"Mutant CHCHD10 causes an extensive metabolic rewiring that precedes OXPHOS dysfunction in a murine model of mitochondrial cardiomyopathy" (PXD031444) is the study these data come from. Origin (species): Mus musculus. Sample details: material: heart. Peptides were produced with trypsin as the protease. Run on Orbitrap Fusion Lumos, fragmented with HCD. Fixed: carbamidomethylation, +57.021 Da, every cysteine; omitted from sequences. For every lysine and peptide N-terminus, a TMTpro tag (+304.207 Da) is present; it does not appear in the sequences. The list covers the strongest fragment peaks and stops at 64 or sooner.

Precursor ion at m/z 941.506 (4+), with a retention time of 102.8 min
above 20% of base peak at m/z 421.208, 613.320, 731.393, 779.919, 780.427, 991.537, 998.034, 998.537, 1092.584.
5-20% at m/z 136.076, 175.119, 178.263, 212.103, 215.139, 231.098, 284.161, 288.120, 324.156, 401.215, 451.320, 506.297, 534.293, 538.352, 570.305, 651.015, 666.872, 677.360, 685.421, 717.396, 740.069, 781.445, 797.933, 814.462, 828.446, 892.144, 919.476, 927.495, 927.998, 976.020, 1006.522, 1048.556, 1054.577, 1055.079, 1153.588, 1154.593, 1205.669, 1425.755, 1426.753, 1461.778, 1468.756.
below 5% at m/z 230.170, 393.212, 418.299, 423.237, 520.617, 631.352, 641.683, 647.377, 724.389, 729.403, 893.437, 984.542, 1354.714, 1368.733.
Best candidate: INSQRPFNAEPPPELLTEGYITPNPIFFTR [firm]
Calculated monoisotopic mass: 3761.9742 Da
Cleavages seen: 16 of 29
Protein: Sulfite oxidase, mitochondrial (Suox, Q8R086)
Location: 189-218
Explained peaks: [(731.393, "b10(2+)"), (991.537, "y8"), (1092.584, "y9"), (998.537, "b15(2+) iso1"), (780.427, "b11(2+) iso1"), (421.208, "EPPP internal"), (779.919, "b11(2+)"), (998.034, "b15(2+)"), (1205.669, "y10"), (1461.778, "b10"), (136.076, "imm. Y"), (666.872, "b9(2+)"), (1055.079, "b16(2+) iso1"), (1426.753, "b23-17(2+)"), (534.293, "PPPEL internal"), (1425.755, "y12"), (324.156, "EPP internal"), (212.103, "PN internal"), (288.120, "TEG internal"), (231.098, "TE internal"), (175.119, "y1"), (570.305, "y4"), (215.139, "LT internal"), (1054.577, "b16(2+)"), (828.446, "b12(2+)"), (418.299, "b1"), (631.352, "b8(2+)"), (1368.733, "y11"), (647.377, "PPPELL internal"), (423.237, "y3")]